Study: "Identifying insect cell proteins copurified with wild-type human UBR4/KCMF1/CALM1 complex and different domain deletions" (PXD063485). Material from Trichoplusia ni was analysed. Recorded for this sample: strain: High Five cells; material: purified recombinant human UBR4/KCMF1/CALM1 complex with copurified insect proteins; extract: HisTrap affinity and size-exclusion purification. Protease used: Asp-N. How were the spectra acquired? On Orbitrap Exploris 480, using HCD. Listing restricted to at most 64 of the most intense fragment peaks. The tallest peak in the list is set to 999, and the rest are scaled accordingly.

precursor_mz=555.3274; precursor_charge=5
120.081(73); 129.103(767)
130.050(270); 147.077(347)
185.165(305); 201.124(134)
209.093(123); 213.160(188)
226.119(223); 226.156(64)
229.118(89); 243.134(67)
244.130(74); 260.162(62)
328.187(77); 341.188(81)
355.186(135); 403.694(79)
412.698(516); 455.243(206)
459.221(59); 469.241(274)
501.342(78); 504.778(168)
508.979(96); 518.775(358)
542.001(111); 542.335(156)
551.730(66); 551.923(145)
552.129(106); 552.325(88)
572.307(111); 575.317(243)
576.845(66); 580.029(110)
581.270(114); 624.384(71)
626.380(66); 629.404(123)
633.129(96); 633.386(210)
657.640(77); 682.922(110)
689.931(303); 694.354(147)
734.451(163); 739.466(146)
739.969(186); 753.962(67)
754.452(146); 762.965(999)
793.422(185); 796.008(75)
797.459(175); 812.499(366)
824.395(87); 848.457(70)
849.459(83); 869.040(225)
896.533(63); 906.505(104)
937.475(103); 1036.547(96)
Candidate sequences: {"DKSQIHDIVLVGGSTRIPKVQKLLQ": "98%"}
Modifications: none
Calculated monoisotopic mass: 2771.6021 Da
Mass error: -0.6 ppm
Explained intensity: 62%
Backbone bonds with an ion: 14 of 24
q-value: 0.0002
Order taken from the database: D1-K2, S3-Q4, G13-V20, K22-L23
Ions assigned: [(762.965, "y14^2"), (412.698, "b7^2"), (812.499, "y15^2"), (518.775, "b9^2"), (147.077, "y1"), (185.165, "IV-28 internal"), (469.241, "b8^2"), (130.050, "y1-17"), (575.317, "b10^2"), (869.040, "y16^2"), (226.119, "b2-18"), (213.160, "IV internal"), (734.451, "y13^2"), (542.335, "y15^3 isotope"), (754.452, "y14-17^2"), (551.923, "precursor-17^5"), (355.186, "b6^2"), (201.124, "DI-28 internal"), (629.404, "y5"), (542.001, "y15^3"), (572.307, "b5"), (937.475, "b8"), (508.979, "y14^3"), (1036.547, "b9"), (229.118, "DI internal"), (824.395, "b7"), (403.694, "b7-18^2"), (501.342, "y4"), (328.187, "DIV internal"), (244.130, "b2"), (243.134, "y2-17"), (753.962, "y14-18^2"), (551.730, "precursor-18^5"), (226.156, "PK internal"), (260.162, "y2"), (459.221, "b4")]